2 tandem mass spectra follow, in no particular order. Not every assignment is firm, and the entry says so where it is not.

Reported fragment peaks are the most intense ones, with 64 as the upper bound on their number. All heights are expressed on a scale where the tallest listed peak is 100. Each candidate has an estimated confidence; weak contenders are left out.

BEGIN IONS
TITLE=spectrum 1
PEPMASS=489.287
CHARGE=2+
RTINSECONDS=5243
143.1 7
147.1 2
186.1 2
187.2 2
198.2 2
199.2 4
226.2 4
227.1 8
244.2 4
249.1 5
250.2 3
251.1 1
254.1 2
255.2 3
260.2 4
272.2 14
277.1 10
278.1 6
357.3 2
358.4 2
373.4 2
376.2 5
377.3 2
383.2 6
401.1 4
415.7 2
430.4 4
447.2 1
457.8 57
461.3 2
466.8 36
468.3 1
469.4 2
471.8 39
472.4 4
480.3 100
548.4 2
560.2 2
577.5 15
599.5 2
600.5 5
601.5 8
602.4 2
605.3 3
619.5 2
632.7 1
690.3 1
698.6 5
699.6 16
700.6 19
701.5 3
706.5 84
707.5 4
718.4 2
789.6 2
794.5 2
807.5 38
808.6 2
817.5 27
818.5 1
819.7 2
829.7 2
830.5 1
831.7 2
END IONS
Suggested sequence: (cam)-LTEFGIIK (75%)
Peak assignments: 143.1 = a(1) | 147.1 = y(1) | 244.2 = a(2) | 260.2 = y(2) | 272.2 = b(2) | 383.2 = b(3)-H2O | 430.4 = y(4) | 480.3 = prec-H2O++ | 548.4 = b(4) | 577.5 = y(5) | 605.3 = b(5) | 706.5 = y(6) | 707.5 = y(6) M+1 | 807.5 = y(7) | 808.6 = y(7) M+1

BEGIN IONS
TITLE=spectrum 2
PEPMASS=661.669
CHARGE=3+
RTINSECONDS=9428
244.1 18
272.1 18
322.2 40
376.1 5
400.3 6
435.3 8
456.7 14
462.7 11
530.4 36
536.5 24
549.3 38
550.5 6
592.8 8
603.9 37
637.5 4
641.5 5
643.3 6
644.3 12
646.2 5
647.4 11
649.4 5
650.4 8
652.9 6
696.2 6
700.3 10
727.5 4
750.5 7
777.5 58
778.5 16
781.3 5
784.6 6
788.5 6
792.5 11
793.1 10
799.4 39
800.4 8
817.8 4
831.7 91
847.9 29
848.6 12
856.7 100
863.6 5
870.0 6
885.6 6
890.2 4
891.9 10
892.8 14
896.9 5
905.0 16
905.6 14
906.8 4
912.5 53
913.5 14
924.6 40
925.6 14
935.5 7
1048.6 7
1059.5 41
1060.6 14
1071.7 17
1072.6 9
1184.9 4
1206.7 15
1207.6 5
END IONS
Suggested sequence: (cam)-DVQGQDVLFFIDNIFR (75%) / D(cam)VQGQDVLFFIDNIFR (10%)
The doubt is over which residue is modified.
Peak assignments under the best match: 244.1 = a(2) | 272.1 = b(2) | 322.2 = y(2) | 400.3 = b(3) | 435.3 = y(3) | 456.7 = b(8)++ | 462.7 = y(7)++ | 530.4 = b(9)++ | 536.5 = y(8)++ | 549.3 = y(4) | 550.5 = y(4) M+1 | 592.8 = y(9)++ | 603.9 = b(10)++ | 647.4 = y(5)-NH3 | 700.3 = b(6) | 777.5 = y(6) | 778.5 = y(6) M+1 | 781.3 = b(7)-H2O | 792.5 = y(13)++ | 799.4 = b(7) | 800.4 = b(7) M+1 | 831.7 = b(14)++ | 856.7 = y(14)++ | 905.0 = b(15)++ | 912.5 = b(8) | 913.5 = b(8) M+1 | 924.6 = y(7) | 925.6 = y(7) M+1 | 1059.5 = b(9) | 1060.6 = b(9) M+1 | 1071.7 = y(8) | 1072.6 = y(8) M+1 | 1206.7 = b(10) | 1207.6 = b(10) M+1

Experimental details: The material is from Bacillus subtilis subsp. subtilis str. 168. Cells sonicated; optional small-protein enrichment on 8.5 nm pore styrene-divinylbenzene resin; TCEP/iodoacetamide; digestion with trypsin, Lys-C or Arg-C (RapiGest in main experiment); C18 tips; nanoLC C18 20 cm; top20 CID on Orbitrap Elite or top10 HCD on Q Exactive. enzyme=trypsin. How were the ions fragmented? By CID. The fragment scans are low resolution (about ±0.5 m/z).